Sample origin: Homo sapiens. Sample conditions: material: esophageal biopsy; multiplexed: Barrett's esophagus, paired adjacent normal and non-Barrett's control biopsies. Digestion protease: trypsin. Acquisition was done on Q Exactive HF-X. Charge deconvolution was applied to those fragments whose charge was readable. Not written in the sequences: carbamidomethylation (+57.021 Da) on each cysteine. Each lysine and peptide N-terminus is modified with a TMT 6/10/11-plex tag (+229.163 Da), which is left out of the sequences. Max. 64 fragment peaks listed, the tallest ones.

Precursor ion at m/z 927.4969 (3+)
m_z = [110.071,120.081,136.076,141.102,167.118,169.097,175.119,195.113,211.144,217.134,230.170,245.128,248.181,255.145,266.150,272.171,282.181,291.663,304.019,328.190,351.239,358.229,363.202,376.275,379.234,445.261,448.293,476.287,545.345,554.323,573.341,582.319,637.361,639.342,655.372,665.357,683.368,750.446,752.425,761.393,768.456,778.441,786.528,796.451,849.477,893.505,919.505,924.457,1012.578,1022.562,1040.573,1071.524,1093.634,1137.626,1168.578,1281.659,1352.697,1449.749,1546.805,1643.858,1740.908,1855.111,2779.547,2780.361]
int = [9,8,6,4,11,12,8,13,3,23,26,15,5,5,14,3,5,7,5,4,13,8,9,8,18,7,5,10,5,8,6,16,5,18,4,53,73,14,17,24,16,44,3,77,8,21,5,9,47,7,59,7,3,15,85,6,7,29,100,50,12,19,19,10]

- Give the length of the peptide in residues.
  The peptide has 23 residues.

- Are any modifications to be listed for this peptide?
  Negative.

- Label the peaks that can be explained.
  * 110.07 = imm H
* 120.08 = imm F
* 136.08 = imm Y
* 141.10 = int. PA-CO
* 167.12 = int. PP-CO
* 169.10 = int. PA
* 175.12 = y1
* 195.11 = int. PP
* 211.14 = int. LP
* 230.17 = intact tag
* 245.13 = y4-NH3++
* 255.15 = y2-NH3
* 266.15 = int. PPA
* 272.17 = y2
* 282.18 = int. PAL
* 291.66 = b3++
* 358.23 = b1
* 363.20 = int. PPPA
* 379.23 = int. PPAL
* 445.26 = b2
* 476.29 = int. PPPAL
* 554.32 = a3
* 573.34 = int. PPPPAL
* 582.32 = b3
* 655.37 = a4
* 665.36 = b4-H2O
* 683.37 = b4
* 761.39 = y7
* 768.46 = a5
* 778.44 = b5-H2O
* 796.45 = b5
* 893.51 = b6
* 924.46 = y8
* 1012.58 = a7
* 1022.56 = b7-H2O
* 1040.57 = b7
* 1071.52 = y9
* 1137.63 = b8
* 1168.58 = y10
* 1281.66 = y11
* 1352.70 = y12
* 1449.75 = y13
* 1546.81 = y14
* 1643.86 = y15
* 1740.91 = y16

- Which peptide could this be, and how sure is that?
  QSHTLPFPPPPALPFYPASAYPR
How sure: 0.99

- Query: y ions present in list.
  y1, y2, y7, y8, y9, y10, y11, y12, y13, y14, y15 and y16.